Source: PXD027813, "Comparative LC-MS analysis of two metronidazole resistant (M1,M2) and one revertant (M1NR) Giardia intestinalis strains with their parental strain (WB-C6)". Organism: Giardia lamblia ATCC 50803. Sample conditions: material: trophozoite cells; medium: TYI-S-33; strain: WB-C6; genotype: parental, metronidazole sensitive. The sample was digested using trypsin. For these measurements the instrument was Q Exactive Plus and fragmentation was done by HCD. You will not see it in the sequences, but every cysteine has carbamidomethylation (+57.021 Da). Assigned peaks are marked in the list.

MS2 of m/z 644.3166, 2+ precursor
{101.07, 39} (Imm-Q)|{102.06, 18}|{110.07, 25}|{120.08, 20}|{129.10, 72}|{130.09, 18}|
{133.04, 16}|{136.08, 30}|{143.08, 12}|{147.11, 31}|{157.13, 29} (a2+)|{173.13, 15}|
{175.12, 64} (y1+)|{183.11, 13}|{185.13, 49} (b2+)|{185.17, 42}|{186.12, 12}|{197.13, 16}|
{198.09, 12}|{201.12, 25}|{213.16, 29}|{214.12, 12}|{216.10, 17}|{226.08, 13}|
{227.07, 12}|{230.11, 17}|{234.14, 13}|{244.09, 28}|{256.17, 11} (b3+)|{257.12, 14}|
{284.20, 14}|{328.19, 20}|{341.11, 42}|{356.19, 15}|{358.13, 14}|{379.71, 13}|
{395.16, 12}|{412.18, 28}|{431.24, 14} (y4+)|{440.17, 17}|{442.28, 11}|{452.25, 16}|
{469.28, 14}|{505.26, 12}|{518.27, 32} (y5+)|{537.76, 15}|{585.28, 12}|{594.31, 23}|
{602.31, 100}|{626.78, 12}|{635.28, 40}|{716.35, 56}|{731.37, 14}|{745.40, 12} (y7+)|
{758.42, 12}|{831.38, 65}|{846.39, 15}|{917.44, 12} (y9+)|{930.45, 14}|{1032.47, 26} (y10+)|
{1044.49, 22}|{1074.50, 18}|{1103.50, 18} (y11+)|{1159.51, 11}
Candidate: IAAN[+0.9840]GDNLSAGQR (confidence 99%)
Elemental formula: C51H86N18O21
Calculated mass: 1286.6215 Da
Matched intensity: 20%
Backbone bonds with an ion: 7 of 12
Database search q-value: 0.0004
Species: Giardia intestinalis
Measured neutral mass: 1286.619 Da
Order not fixed by the main ion series: I1-A2, G5-D6, N7-L8, A10-Q12